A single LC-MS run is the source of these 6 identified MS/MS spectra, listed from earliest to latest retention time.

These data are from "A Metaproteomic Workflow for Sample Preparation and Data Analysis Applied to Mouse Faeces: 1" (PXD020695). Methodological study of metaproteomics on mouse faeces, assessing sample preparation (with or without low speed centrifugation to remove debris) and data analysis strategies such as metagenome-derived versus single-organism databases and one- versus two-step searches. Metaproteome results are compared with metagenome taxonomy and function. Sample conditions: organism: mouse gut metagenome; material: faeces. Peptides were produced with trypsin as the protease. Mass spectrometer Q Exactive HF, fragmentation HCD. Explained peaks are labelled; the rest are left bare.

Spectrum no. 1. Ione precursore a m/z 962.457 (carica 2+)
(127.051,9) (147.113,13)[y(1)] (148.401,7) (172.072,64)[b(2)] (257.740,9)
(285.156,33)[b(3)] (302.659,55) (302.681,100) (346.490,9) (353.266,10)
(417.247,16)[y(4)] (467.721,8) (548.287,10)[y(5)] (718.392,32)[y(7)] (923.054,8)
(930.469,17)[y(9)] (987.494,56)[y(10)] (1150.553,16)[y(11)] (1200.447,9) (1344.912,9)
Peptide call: GNIESGNTYGPDGLMGNVK selected as M+1 (confident)
Modified residues: none
Backbone bonds with an ion: 9 of 18
Measured neutral mass: 1922.899 Da (M+1 peak)

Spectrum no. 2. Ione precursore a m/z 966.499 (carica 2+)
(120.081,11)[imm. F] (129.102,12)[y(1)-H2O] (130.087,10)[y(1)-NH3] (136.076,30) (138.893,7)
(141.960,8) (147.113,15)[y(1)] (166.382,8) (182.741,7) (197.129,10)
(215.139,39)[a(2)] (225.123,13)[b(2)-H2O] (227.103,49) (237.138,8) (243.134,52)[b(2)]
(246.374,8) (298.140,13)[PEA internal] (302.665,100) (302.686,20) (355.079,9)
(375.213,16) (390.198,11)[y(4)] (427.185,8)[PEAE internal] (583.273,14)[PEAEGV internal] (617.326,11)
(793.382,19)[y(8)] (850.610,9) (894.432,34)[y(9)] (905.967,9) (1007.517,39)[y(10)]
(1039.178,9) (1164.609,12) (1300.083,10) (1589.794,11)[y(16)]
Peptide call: ELVPEAEGVLTGAQFAGDK selected as M+1 (fairly confident)
Modified residues: none
Backbone bonds with an ion: 7 of 18
Measured neutral mass: 1930.983 Da (M+1 peak)

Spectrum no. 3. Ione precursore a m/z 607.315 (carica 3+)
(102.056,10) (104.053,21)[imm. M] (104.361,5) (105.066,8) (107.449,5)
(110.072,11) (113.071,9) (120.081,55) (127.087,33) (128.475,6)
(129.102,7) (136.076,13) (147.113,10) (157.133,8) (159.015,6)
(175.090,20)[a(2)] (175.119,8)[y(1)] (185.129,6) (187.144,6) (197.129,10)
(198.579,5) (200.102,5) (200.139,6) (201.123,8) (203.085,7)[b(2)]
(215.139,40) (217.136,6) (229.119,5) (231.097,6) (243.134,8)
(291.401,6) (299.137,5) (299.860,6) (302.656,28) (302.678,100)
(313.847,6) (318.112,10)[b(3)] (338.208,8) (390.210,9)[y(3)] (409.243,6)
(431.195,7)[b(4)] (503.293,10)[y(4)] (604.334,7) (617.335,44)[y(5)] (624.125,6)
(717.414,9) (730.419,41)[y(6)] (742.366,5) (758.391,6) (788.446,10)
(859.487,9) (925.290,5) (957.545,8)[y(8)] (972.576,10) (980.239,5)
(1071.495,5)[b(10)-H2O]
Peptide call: AMDIMQTANILNINTR selected as M+1 (confident)
Modified residues: none
Backbone bonds with an ion: 9 of 15
Measured neutral mass: 1818.923 Da (M+1 peak)

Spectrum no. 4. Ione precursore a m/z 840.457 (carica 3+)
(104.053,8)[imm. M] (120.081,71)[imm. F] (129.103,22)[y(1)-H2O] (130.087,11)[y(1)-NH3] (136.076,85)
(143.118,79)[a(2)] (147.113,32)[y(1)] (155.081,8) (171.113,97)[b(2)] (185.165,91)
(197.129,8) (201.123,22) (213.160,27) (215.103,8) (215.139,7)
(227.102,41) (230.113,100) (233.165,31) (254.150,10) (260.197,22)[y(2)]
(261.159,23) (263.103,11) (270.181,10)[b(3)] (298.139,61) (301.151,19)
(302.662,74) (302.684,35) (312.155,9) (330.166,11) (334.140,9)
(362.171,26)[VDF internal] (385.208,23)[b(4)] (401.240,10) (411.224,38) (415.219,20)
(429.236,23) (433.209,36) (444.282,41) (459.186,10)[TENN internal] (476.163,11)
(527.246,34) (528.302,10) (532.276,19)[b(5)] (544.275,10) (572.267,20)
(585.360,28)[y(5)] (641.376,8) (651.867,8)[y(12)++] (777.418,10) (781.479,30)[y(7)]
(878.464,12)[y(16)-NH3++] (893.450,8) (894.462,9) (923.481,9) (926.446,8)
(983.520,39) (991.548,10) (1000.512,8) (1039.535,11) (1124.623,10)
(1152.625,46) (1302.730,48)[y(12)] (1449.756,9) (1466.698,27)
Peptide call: AVVDFITENNLPVMGHPVPVEIK selected as M+1 (fairly confident)
Modified residues: none
Backbone bonds with an ion: 9 of 22
Measured neutral mass: 2518.349 Da (M+1 peak)

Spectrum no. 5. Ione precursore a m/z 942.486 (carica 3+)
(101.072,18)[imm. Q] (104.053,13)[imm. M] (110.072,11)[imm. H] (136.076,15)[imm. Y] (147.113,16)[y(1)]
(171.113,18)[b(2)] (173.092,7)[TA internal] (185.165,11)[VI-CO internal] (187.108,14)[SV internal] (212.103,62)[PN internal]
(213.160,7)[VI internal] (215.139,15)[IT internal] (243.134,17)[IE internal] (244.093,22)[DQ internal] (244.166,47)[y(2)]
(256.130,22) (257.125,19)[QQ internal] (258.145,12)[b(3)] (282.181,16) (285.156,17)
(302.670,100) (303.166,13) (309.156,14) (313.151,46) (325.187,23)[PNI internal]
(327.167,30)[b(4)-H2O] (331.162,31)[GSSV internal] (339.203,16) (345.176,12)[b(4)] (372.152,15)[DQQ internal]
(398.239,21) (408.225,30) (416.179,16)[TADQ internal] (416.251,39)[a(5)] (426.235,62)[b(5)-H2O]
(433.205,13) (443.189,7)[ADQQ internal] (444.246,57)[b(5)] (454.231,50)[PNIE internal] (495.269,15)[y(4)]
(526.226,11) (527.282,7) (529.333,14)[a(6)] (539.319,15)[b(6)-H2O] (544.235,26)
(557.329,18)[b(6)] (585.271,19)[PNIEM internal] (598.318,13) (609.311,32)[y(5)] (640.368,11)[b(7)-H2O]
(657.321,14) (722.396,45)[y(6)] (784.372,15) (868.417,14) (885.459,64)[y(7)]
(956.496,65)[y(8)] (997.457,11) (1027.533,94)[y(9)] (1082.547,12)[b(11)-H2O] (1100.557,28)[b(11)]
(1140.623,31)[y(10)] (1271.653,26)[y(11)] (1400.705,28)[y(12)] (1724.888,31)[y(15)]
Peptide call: IGSSVITADQQPNIEMIAAYLNNHPK selected as M+1 (confident)
Modified residues: none
Backbone bonds with an ion: 17 of 25
Measured neutral mass: 2824.436 Da (M+1 peak)

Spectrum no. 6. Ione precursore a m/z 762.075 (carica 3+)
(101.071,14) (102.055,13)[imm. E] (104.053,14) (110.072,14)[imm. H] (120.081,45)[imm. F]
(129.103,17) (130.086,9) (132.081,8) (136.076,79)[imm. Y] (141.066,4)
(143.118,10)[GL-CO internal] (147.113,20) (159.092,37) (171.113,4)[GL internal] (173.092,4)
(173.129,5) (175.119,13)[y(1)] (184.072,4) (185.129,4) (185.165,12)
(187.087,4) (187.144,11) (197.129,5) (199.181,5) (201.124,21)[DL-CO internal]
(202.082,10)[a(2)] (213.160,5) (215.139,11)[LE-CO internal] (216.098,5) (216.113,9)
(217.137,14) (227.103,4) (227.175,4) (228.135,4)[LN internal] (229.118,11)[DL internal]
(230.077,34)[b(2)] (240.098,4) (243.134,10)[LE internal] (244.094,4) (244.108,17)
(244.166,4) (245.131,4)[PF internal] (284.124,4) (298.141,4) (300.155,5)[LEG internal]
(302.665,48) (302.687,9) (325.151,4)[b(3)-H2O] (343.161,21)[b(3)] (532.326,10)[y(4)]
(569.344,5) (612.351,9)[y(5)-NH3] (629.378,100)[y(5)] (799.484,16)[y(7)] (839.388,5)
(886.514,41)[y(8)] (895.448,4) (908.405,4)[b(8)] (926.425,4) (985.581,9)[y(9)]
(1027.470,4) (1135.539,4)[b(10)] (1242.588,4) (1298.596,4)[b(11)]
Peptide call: NDLEGLEHLNYVSGIPPFLR selected as M+1 (fairly confident)
Modified residues: none
Backbone bonds with an ion: 10 of 19
Measured neutral mass: 2283.203 Da (M+1 peak)